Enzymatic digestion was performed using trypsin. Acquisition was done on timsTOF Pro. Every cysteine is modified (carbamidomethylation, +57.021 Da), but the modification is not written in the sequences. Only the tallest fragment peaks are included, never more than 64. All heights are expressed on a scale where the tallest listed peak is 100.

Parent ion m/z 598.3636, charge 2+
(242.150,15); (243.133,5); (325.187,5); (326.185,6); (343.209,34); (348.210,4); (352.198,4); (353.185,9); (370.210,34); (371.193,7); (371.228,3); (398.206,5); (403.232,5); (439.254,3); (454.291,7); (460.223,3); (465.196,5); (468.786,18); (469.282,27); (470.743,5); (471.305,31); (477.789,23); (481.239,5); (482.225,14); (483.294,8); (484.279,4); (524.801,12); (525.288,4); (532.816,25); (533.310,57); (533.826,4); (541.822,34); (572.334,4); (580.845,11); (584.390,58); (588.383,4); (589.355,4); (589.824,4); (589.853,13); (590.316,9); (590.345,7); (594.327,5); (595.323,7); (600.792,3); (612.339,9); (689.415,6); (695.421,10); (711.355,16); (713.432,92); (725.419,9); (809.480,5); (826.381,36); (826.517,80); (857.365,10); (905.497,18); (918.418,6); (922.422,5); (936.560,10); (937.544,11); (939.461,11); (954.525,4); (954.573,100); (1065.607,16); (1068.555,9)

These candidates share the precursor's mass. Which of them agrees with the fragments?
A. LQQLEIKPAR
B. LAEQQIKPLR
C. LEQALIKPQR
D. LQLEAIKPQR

Choice A (LQQLEIKPAR). b and y ion matches: 13 for A, 1 for B, 3 for C and 5 for D.

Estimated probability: 99%
Peak labels:
b2: 242.150
int(LE): 243.133
y3-NH3: 326.185
y3: 343.209
b3-H2O: 352.198
b3-NH3: 353.185
b3: 370.210
int(QLE): 371.193
int(EIK): 371.228
y8-H2O++: 468.786
y8-NH3++: 469.282
y4: 471.305
y8++: 477.789
b4: 483.294
int(QLEI): 484.279
y9-H2O++: 532.816
y9-NH3++: 533.310
y9++: 541.822
y5: 584.390
prec-H2O++: 589.355
prec-NH3++: 589.853
b5-H2O: 594.327
b5: 612.339
y6-H2O: 695.421
y6: 713.432
b6: 725.419
y7: 826.517
y8-H2O: 936.560
y8-NH3: 937.544
y8: 954.573
y9-NH3: 1065.607